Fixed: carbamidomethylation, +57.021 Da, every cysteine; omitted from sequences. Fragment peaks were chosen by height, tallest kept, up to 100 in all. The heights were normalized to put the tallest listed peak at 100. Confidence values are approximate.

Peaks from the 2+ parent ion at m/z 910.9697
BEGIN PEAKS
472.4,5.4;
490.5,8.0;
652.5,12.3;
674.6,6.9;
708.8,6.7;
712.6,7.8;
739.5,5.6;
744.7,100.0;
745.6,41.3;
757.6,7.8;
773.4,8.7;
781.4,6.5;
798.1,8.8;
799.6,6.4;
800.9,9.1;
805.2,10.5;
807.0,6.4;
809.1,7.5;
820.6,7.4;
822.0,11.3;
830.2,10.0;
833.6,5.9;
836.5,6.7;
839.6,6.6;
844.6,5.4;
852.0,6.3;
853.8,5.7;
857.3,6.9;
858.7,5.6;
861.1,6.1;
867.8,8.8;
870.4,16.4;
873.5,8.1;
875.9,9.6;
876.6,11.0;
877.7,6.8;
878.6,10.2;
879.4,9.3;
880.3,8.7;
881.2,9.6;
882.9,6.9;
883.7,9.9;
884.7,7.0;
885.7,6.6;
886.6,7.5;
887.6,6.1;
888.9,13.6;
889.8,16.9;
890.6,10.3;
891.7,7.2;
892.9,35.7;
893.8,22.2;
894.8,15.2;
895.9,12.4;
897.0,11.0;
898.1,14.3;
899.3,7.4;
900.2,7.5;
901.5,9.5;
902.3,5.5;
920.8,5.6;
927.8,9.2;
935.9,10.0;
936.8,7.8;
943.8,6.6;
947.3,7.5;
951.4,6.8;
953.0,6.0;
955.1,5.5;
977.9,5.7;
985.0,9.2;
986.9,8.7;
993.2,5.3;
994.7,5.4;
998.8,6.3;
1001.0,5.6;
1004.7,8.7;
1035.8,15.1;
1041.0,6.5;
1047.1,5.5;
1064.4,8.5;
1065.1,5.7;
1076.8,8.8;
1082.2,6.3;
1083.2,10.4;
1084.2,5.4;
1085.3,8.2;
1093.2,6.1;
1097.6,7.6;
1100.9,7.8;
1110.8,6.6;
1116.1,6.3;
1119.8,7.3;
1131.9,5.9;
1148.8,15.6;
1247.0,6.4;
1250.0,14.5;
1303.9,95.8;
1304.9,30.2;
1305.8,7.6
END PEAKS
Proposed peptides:
#1 LFGSLPSDGTTAADLVEK	90%
PTMs: none; Theoretical neutral mass: 1819.9204 Da; Precursor error: +2.5 ppm; Bonds covered: 2 of 17; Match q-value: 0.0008; Organism: Selaginella moellendorffii; Precursor neutral mass: 1819.925 Da
Ion assignments: y13 2+ 652.5, y10 1004.7, y13 1303.9, y13 13C 1304.9

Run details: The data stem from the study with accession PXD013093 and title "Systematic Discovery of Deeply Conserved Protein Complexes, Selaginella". Sample species: Selaginella moellendorffii. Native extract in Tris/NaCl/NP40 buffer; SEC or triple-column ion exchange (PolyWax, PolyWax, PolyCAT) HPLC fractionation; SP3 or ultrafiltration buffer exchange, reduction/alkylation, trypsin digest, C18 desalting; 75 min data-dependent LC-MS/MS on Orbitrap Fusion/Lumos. Conditions of this sample: run type: fraction series; material: green tissue; extract: native protein extract, size exclusion chromatography; fraction: SEC fraction 30. Digestion enzyme: trypsin. The data come from Orbitrap Fusion Lumos. Fragment tolerance: 0.5 m/z.